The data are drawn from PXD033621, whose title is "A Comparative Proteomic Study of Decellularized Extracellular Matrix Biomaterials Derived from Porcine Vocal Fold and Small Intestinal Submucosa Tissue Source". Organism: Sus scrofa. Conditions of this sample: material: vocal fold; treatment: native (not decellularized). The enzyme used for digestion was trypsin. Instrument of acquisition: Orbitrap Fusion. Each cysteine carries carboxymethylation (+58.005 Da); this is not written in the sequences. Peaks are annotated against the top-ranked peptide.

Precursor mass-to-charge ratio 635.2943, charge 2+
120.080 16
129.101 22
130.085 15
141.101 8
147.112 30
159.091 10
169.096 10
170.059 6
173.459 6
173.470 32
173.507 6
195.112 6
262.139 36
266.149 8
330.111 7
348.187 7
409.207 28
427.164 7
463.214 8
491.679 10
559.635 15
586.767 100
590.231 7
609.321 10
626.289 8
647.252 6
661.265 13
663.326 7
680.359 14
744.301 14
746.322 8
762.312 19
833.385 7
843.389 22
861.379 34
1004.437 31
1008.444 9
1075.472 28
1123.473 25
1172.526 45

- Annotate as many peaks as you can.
  120.080 imm(F)
129.101 y1-H2O
130.085 y1-NH3
141.101 int(PA-CO)
147.112 y1
169.096 int(PA)
195.112 b2
262.139 y2
266.149 b3
330.111 int(PAC)
409.207 y3
427.164 b4
463.214 int(TVFD)
586.767 y10++
590.231 b5
609.321 y5
626.289 p-H2O++
661.265 b6
680.359 y6
744.301 b7-H2O
762.312 b7
833.385 a8
861.379 b8
1004.437 y8
1008.444 b9
1075.472 y9
1123.473 b10
1172.526 y10

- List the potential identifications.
  PPACYATVFDK (99%)

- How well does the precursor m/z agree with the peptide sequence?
  That is an error of -0.5 ppm, since the calculated m/z is 635.2946.